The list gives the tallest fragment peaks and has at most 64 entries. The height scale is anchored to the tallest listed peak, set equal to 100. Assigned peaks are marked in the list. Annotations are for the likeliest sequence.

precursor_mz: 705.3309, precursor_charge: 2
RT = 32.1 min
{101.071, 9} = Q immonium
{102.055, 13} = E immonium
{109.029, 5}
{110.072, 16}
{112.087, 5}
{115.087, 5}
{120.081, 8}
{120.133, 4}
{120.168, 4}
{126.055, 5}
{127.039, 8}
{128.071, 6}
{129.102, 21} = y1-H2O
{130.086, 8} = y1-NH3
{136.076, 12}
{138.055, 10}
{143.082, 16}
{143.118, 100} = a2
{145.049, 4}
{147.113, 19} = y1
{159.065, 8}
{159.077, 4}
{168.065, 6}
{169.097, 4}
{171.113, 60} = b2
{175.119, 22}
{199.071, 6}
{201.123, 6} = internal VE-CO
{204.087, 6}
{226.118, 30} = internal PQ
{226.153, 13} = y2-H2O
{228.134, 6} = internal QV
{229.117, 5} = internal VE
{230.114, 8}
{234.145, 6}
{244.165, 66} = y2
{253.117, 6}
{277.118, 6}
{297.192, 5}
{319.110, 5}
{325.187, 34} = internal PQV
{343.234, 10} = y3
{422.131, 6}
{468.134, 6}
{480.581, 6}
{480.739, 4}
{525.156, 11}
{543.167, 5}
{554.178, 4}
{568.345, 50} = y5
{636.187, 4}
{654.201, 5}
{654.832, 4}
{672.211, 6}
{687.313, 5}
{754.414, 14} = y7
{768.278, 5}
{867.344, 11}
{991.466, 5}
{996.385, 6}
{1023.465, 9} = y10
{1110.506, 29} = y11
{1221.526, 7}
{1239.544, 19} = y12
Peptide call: AVESN(-nh3)GDGEPQVPK
Estimated probability: 0.70

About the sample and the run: Origin (species): Drosophila melanogaster. For digestion, trypsin was used. Instrument = Q Exactive; fragmentation = HCD.